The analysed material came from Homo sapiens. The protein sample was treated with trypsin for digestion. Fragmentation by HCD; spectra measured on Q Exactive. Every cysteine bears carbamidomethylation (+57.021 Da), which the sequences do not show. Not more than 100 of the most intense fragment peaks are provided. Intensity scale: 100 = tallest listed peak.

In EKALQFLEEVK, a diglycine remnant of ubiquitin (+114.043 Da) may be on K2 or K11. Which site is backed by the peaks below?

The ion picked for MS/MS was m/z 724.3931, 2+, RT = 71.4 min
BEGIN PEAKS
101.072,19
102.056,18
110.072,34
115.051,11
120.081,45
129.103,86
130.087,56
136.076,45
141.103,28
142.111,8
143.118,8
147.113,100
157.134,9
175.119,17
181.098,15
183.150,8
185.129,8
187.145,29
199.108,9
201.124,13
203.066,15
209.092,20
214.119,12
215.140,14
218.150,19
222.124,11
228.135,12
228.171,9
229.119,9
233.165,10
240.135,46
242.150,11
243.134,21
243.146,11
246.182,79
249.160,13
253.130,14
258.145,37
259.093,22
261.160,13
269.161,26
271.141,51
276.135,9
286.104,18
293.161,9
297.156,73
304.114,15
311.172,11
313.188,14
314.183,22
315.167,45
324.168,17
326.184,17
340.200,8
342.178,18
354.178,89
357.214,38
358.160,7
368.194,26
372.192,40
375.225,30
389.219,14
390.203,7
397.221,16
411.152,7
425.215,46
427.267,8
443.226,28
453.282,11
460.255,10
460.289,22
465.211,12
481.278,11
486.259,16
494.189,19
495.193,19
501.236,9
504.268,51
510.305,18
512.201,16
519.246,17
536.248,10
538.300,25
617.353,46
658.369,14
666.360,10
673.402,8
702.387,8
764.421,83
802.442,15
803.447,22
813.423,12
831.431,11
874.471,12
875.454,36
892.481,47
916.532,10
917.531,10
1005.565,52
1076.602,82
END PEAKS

Agreement with y1 at 147.113, y6 at 764.421 and y9 at 1076.602 is found for K2 but not for K11. Answer: K2 (EK(gg)ALQFLEEVK).

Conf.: firm, 99%
Peak labels: 147.113 [y1], 354.178 [b2-H2O], 129.103 [y1-H2O], 764.421 [y6], 1076.602 [y9], 246.182 [y2], 130.087 [y1-NH3], 1005.565 [y8], 504.268 [y4], 892.481 [y7], 617.353 [y5], 425.215 [b3-H2O], 120.081 [imm(F)], 372.192 [b2], 357.214 [y3-H2O], 875.454 [y7-NH3], 375.225 [y3], 443.226 [b3], 538.300 [b4-H2O], 314.183 [K(gg)A internal], 803.447 [a6], 259.093 [EE internal], 243.134 [LE internal], 101.072 [imm(Q)], 102.056 [a1], 519.246 [FLEE internal], 486.259 [y4-H2O], 215.140 [LE-CO internal], 313.188 [ALQ internal], 389.219 [LQF internal], 201.124 [EV-CO internal], 261.160 [FL internal], 813.423 [b6-H2O], 874.471 [y7-H2O], 242.150 [LQ internal], 831.431 [b6], 233.165 [FL-CO internal], 666.360 [b5-H2O], 460.255 [ALQF internal], 228.171 [y2-H2O], 276.135 [QF internal], 157.134 [AL-CO internal], 229.119 [EV internal], 185.129 [AL internal], 427.267 [K(gg)AL internal], 358.160 [EEV internal], 390.203 [FLE internal]